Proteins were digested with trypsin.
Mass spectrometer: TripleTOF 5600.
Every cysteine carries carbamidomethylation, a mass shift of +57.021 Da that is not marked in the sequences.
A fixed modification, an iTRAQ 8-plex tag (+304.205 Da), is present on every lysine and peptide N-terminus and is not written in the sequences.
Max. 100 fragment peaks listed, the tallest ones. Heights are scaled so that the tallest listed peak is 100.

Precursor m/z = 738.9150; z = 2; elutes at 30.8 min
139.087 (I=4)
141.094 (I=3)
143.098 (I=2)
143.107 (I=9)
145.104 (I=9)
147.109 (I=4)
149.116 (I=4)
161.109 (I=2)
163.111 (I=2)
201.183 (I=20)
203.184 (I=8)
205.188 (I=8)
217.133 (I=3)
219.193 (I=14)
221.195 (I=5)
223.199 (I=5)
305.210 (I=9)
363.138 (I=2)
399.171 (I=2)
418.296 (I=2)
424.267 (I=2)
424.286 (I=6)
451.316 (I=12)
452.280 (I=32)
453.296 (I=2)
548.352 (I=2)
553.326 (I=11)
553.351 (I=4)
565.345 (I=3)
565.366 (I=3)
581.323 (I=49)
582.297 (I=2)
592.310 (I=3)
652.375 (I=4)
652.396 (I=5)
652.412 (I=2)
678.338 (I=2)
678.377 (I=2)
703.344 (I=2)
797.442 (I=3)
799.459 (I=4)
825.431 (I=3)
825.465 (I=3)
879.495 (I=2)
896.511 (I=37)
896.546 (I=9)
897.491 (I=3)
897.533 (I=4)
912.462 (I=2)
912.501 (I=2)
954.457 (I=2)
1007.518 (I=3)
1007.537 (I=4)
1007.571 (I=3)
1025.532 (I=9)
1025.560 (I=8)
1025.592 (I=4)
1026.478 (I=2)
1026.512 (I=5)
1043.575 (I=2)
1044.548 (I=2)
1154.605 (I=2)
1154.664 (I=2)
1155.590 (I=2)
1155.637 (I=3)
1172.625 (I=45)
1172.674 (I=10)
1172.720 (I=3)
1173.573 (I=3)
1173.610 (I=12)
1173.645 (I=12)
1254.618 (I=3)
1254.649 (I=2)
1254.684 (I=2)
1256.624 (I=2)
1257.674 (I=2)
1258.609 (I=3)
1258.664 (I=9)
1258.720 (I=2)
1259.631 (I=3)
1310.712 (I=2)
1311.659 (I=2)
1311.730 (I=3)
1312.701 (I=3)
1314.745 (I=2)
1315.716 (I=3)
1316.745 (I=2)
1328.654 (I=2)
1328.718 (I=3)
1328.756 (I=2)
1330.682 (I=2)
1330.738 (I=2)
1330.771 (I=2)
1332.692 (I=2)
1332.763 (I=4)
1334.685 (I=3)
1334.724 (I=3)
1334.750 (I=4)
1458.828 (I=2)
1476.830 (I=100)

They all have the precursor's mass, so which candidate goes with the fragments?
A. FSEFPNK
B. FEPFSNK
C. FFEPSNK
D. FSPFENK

Answer: B
Per candidate, the matched b and y ions number 6 for A, 12 for B, 8 for C and 6 for D.

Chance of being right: 99%
Interpreted peaks:
| m/z | ion |
|---|---|
| 451.316 | y1 +K |
| 565.366 | y2 +N |
| 652.396 | y3 +S |
| 799.459 | y4 +F |
| 896.511 | y5 +P |
| 1025.560 | y6 +E |
| 452.280 | b1 +F |
| 581.323 | b2 +E |
| 678.377 | b3 +P |
| 825.431 | b4 +F |
| 912.462 | b5 +S |
| 1026.512 | b6 +N |
| 879.495 | y5-NH3 |
| 1007.537 | y6-H2O |
| 424.286 | a1 |
| 553.326 | a2 |
| 1476.830 | parent |
| 305.210 | cleaved tag |